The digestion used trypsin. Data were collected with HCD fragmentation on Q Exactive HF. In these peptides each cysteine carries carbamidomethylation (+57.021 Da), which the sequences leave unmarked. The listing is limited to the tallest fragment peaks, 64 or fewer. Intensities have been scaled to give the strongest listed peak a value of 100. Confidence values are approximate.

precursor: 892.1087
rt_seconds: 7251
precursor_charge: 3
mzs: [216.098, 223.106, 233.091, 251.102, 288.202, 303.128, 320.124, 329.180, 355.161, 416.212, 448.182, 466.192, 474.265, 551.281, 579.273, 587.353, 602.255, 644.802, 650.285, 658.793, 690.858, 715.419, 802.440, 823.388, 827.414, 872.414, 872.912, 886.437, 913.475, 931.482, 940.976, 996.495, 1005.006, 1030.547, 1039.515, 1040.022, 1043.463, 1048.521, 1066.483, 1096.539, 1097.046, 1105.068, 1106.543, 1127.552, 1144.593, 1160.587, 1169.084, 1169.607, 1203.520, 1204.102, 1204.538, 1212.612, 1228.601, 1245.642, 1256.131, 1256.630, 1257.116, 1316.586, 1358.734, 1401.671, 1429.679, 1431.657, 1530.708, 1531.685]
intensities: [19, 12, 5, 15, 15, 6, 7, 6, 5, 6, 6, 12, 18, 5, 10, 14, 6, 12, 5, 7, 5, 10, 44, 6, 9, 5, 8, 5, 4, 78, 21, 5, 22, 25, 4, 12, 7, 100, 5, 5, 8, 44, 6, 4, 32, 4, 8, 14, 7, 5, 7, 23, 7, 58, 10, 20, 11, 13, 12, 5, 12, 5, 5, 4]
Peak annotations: no assignments
Best hit: none found
Observed mass: 2673.304 Da